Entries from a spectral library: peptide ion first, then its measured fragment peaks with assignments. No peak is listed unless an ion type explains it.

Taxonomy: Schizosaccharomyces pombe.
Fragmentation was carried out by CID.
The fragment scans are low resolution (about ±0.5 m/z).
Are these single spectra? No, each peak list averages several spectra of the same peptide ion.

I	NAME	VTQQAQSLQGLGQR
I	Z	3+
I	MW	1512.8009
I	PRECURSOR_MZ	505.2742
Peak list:
360.1 : 100 <y3>
361.3 : 15 <y3 13C>
386.2 : 11 <y7^2>
419.9 : 53 <b8-H2O^2>
428.8 : 27 <b8^2>
429.9 : 56 <y8^2>
457.4 : 17 <b4>
473.3 : 23 <y4>
493.1 : 90 <b9^2>
521.3 : 28 <b10^2>
528.4 : 24 <b5>
530.3 : 84 <y5>
531.3 : 16 <y5 13C>
578.0 : 80 <b11^2>
606.4 : 10 <b12^2>
639.3 : 18 <b6-NH3>
641.5 : 8 <y6-NH3>
656.3 : 84 <b6>
658.4 : 83 <y6>
743.4 : 13 <b7>
856.6 : 10 <b8>
858.6 : 12 <y8>
1041.4 : 11 <b10>
END
P(correct): 0.99

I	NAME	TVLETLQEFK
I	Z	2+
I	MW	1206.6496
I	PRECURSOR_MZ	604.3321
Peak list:
173.1 : 7 <a2>
201.2 : 13 <b2>
294.1 : 6 <y2>
405.2 : 6 <y3-H2O>
423.3 : 10 <y3>
443.2 : 8 <b4>
495.3 : 14 <y8-H2O^2>
504.4 : 32 <y8^2>
544.2 : 6 <b5>
551.3 : 19 <y4>
552.4 : 5 <y4 13C>
595.2 : 68 <prec-H2O^2>
639.3 : 9 <b6-H2O>
664.6 : 13 <y5>
765.4 : 35 <y6>
766.5 : 6 <y6 13C>
785.4 : 11 <b7>
786.4 : 5 <b7 13C>
894.5 : 27 <y7>
895.5 : 6 <y7 13C>
990.6 : 7 <y8-NH3>
1007.5 : 100 <y8>
1008.6 : 27 <y8 13C>
1061.4 : 10 <b9>
1062.4 : 6 <b9 13C>
END
P(correct): 0.99

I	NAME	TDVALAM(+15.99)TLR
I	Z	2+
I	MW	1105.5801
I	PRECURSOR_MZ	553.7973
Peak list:
175.1 : 11 <y1>
288.2 : 22 <y2 or a3>
304.2 : 3 <y5^2>
387.3 : 56 <b4>
388.3 : 7 <b4 13C>
500.4 : 78 <b5>
501.4 : 16 <b5 13C>
536.1 : 75 <y4>
536.9 : 6 <y4 13C>
545.1 : 100 <prec-H2O^2>
589.3 : 3 <y5-H2O>
607.3 : 43 <y5>
608.3 : 12 <y5 13C>
702.3 : 3 <y6-H2O>
720.4 : 33 <y6>
721.4 : 9 <y6 13C>
819.5 : 29 <b8>
820.5 : 11 <b8 13C>
932.5 : 16 <b9>
933.5 : 6 <b9 13C>
END
P(correct): 0.95